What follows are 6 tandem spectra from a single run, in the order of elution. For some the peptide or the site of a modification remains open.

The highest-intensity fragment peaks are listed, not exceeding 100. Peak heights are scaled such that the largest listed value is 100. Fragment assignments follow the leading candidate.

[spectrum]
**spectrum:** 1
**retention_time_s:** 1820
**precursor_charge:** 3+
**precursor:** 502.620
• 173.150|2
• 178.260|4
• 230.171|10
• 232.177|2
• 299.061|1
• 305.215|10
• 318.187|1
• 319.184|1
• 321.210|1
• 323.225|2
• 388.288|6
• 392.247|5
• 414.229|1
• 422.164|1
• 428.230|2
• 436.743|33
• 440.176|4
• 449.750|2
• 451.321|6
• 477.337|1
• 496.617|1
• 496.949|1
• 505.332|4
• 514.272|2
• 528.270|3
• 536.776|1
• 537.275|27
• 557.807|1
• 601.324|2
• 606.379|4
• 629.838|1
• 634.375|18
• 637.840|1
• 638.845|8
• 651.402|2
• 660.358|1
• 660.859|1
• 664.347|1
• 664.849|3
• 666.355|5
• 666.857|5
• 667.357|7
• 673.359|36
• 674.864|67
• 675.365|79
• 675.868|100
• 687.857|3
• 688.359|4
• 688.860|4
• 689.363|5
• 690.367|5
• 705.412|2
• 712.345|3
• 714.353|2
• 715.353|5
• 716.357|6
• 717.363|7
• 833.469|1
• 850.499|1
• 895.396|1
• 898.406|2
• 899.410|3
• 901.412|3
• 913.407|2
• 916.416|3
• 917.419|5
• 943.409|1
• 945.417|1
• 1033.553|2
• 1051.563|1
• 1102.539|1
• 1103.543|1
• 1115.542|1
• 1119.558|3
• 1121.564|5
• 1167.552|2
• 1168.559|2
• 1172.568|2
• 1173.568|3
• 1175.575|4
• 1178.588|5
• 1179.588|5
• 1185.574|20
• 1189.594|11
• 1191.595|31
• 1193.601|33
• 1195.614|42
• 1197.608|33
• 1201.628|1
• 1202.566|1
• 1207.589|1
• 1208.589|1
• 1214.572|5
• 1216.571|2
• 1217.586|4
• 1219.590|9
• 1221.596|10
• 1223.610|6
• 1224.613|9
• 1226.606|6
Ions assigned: 451.321 is y1 +K[+304.2071], 436.743 is y5++, 557.807 is y7++ +LE, 392.247 is b1 +[+304.2071]-S, 505.332 is b2 +L, 634.375 is b3 +E, 705.412 is b4 +A, 833.469 is b5 +Q, 428.230 is y5-NH3++, 477.337 is a2, 606.379 is a3, 496.617 is p-H2O+++, 496.949 is p-NH3+++, 305.215 is cleaved tag
Call: [+304.2071]-SLEAQAEK[+304.2071], carrying a sodium ion in place of a proton (+21.982 Da) at an undetermined site - 40%

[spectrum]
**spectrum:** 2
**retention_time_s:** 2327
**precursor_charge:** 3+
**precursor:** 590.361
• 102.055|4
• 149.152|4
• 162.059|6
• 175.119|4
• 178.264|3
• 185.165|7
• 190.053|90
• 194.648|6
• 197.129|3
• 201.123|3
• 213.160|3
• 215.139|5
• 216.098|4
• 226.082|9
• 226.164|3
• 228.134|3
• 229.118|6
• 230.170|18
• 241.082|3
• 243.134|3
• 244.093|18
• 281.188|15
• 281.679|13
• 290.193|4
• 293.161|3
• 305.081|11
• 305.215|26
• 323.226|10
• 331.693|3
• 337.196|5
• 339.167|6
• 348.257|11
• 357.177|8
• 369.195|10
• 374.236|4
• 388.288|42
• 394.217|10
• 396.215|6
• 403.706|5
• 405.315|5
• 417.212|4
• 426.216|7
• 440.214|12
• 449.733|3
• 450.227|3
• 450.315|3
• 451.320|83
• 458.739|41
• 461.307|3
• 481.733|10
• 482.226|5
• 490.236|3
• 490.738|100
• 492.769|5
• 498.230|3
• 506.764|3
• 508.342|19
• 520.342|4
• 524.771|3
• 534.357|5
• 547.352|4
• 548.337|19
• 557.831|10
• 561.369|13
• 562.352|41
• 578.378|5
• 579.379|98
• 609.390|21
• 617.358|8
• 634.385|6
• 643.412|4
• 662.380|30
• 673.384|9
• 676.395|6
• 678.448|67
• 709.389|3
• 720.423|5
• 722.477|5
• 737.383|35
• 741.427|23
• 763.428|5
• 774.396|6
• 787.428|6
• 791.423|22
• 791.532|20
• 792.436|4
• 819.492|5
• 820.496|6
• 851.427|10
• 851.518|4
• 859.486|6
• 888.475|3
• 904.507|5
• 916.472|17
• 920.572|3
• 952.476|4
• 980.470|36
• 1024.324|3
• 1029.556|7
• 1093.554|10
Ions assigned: 451.320 is y1 +K[+304.2071], 226.164 is y1++, 508.342 is y2 +G, 609.390 is y3 +T, 722.477 is y4 +I, 851.518 is y5 +E, 534.357 is b2 +TK[+304.2071], 720.423 is b4 +EG, 819.492 is b5 +V, 102.055 is Imm-E, 305.215 is cleaved tag
Call: TK[+304.2071]EGVVEITGK[+304.2071] - 90%
PTMs: a TMTpro tag on K2 and a TMTpro tag on K11 | Chemical formula: C66[13C]14H139N15[15N]4O24

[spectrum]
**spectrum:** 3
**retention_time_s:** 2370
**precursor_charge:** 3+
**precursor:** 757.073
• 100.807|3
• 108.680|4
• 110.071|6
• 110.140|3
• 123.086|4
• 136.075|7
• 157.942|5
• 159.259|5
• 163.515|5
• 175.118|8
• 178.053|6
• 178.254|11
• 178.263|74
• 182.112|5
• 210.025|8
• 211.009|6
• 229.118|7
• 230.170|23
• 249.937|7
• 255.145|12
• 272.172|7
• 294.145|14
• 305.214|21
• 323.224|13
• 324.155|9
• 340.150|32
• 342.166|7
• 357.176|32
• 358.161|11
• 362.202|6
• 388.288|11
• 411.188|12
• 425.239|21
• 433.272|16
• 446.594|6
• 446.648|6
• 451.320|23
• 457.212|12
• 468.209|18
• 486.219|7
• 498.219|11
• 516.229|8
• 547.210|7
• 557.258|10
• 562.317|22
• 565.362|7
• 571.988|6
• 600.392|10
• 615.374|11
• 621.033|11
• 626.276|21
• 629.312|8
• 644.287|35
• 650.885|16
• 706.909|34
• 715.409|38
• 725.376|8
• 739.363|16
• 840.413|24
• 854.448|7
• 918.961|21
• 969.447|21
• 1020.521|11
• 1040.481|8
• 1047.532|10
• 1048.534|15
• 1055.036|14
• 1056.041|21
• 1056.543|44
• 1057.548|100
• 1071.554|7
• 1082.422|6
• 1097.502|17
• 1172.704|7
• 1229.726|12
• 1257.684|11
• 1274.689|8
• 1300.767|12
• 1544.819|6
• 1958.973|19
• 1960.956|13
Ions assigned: 451.320 is y1 +K[+304.2071], 1300.767 is y9, 650.885 is y9++, 715.409 is y10++ +E, 1544.819 is y11 +D, 854.448 is y12++ +Y, 918.961 is y13++ +E, 433.272 is b1 +[+304.2071]-Q, 562.317 is b2 +E, 725.376 is b3 +Y, 840.413 is b4 +D, 969.447 is b5 +E, 110.071 is Imm-H, 136.075 is Imm-Y, 305.214 is cleaved tag
Call: [+304.2071]-QEYDESGPSIVH[+15.9949]RK[+304.2071] - 20%; alternatively [+304.2071]-QEYDESGP[+15.9949]SIVHRK[+304.2071] - 20%

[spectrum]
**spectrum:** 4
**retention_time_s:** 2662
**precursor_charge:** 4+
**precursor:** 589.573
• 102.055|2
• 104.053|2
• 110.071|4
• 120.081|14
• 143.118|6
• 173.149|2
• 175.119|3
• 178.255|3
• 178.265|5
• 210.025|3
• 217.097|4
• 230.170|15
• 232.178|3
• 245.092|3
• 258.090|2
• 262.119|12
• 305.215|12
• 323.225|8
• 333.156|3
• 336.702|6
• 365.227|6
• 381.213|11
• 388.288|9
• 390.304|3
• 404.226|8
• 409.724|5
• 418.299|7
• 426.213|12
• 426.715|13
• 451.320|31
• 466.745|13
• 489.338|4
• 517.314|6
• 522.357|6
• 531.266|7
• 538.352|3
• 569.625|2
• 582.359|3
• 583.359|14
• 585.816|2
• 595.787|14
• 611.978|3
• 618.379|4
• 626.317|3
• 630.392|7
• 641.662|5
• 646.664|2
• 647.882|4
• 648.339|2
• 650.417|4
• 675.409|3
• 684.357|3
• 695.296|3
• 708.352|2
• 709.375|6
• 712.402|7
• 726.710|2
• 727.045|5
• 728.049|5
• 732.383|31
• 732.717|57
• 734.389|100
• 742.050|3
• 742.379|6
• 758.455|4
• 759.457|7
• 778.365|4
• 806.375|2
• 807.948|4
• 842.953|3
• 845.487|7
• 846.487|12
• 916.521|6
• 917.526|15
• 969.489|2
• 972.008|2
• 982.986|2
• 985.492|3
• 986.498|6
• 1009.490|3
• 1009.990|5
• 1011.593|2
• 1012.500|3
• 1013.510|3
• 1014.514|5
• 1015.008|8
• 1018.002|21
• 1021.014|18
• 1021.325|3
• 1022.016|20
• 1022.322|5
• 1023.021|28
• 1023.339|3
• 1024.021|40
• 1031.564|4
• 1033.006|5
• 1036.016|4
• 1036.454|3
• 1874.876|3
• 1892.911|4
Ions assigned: 451.320 is y1 +K[+304.2071], 522.357 is y2 +A, 650.417 is y3 +Q, 466.745 is y5++ +ME[+21.9819], 531.266 is y6++ +E, 595.787 is y7++ +E, 969.489 is y11++, 646.664 is y11+++, 418.299 is b1 +[+304.2071]-L, 489.338 is b2 +A, 618.379 is b3 +E, 583.359 is b5++ +K[+304.2071]D, 647.882 is b6++ +E, 712.402 is b7++ +E, 390.304 is a1, 102.055 is Imm-E, 104.053 is Imm-M, 305.215 is cleaved tag
Call: [+304.2071]-LAEK[+304.2071]DEEMEQAK[+304.2071] plus a sodium ion in place of a proton (+21.982 Da), site not determined - 40%

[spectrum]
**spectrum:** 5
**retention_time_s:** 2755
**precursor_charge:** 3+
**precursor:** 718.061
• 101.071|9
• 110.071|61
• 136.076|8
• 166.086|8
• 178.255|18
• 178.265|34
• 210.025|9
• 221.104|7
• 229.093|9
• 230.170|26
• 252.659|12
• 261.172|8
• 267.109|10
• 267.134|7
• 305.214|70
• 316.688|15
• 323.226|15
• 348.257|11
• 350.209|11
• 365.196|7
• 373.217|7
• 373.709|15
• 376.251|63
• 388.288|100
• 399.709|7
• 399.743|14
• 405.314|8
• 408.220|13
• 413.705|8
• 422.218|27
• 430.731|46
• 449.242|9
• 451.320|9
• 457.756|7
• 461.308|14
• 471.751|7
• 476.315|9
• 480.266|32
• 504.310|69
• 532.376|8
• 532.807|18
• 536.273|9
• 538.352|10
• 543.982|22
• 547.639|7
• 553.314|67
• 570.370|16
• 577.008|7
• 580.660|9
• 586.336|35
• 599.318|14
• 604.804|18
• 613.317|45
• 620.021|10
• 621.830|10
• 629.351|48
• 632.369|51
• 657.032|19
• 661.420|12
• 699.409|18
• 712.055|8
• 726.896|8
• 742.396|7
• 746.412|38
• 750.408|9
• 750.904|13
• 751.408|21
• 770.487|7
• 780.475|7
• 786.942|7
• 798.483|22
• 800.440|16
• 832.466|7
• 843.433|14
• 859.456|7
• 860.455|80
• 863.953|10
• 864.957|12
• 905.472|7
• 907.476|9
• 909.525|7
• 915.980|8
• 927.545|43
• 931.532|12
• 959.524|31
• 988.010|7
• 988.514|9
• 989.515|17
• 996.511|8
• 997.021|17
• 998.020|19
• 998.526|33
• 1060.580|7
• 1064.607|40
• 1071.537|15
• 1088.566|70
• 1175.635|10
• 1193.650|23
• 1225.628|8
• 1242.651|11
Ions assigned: 166.086 is y1 +F, 267.134 is y2 +T, 927.545 is y5 +K[+304.2071]VE, 1064.607 is y6 +H, 532.807 is y6++, 1193.650 is y7 +E, 376.251 is b1 +[+304.2071]-A, 504.310 is b2 +Q, 632.369 is b3 +Q, 746.412 is b4 +N, 860.455 is b5 +N, 959.524 is b6 +V, 1088.566 is b7 +E, 1225.628 is b8 +H, 613.317 is b8++, 1175.635 is y7-H2O, 843.433 is b5-NH3, 1071.537 is b7-NH3, 604.804 is b8-NH3++, 348.257 is a1, 476.315 is a2, 832.466 is a5, 931.532 is a6, 712.055 is p-H2O+++, 661.420 is internal-K[+304.2071]VE, 699.409 is internal-EHK[+304.2071], 798.483 is internal-VEHK[+304.2071], 101.071 is Imm-Q, 110.071 is Imm-H, 305.214 is cleaved tag
Call: [+304.2071]-AQQNNVEHK[+304.2071]VETF - 99%
PTMs: a TMTpro tag on the N-terminus and a TMTpro tag on K9 | Chemical formula: C82[13C]14H152N22[15N]4O29

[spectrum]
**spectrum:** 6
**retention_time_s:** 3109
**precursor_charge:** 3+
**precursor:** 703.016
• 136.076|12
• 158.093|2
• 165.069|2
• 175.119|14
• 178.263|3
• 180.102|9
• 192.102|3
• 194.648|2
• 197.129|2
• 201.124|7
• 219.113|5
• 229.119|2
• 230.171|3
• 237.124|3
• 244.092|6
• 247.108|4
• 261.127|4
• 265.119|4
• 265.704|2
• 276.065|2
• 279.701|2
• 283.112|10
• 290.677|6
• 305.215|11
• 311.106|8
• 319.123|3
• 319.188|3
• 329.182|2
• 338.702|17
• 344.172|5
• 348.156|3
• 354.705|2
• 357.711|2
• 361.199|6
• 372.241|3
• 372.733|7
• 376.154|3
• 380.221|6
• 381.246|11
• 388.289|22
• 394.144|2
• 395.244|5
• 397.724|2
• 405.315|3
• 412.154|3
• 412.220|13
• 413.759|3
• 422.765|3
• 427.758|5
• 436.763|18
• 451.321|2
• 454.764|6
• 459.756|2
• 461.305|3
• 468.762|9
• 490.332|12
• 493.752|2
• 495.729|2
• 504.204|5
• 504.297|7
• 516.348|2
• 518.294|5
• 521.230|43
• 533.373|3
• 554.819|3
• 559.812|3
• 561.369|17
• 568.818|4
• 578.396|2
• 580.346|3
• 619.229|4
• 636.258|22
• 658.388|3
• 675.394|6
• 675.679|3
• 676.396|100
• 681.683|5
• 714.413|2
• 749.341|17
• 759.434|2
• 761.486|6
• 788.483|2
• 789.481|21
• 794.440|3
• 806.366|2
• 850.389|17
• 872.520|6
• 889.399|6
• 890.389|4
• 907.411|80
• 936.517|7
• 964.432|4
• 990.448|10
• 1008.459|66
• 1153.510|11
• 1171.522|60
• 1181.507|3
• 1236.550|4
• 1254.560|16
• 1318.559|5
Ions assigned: 175.119 is y1 +R, 361.199 is y2 +W, 521.230 is y3 +C[+57.0215], 636.258 is y4 +D, 749.341 is y5 +L, 850.389 is y6 +T, 907.411 is y7 +G, 1008.459 is y8 +T, 1171.522 is y9 +Y, 1318.559 is y10 +M[+15.9949], 490.332 is b2 +K[+304.2071]G, 561.369 is b3 +A, 676.396 is b4 +D, 338.702 is b4++, 789.481 is b5 +I, 395.244 is b5++, 936.517 is b6 +M[+15.9949], 468.762 is b6++, 158.093 is y1-NH3, 344.172 is y2-NH3, 504.204 is y3-NH3, 619.229 is y4-NH3, 889.399 is y7-H2O, 890.389 is y7-NH3, 990.448 is y8-H2O, 495.729 is y8-H2O++, 1153.510 is y9-H2O, 1254.560 is y10-CH4SO, 658.388 is b4-H2O, 872.520 is b6-CH4SO, 459.756 is b6-H2O++, 405.315 is a1, 533.373 is a3, 761.486 is a5, 681.683 is p-CH4SO+++, 201.124 is internal-DI-CO, 229.119 is internal-DI, 237.124 is internal-YT-CO, 244.092 is internal-GAD, 247.108 is internal-YT-H2O, 261.127 is internal-IM[+15.9949], 265.119 is internal-YT, 276.065 is internal-DC[+57.0215], 283.112 is internal-M[+15.9949]Y-CO, 311.106 is internal-M[+15.9949]Y, 376.154 is internal-DIM[+15.9949], 394.144 is internal-M[+15.9949]YT-H2O, 412.154 is internal-M[+15.9949]YT, 136.076 is Imm-Y, 305.215 is cleaved tag
Call: K[+304.2071]GADIM[+15.9949]YTGTLDC[+57.0215]WR - 80%; alternatively [+304.2071]-KGADIM[+15.9949]YTGTLDC[+57.0215]WR - 20%

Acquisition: Organism of origin: Mus musculus. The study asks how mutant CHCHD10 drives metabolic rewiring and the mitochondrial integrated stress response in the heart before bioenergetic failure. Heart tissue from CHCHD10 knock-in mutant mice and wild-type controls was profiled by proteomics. Experimental condition: material: heart. Proteins were digested with trypsin. The fragmentation method was HCD, and the measurements were made on Orbitrap Fusion Lumos.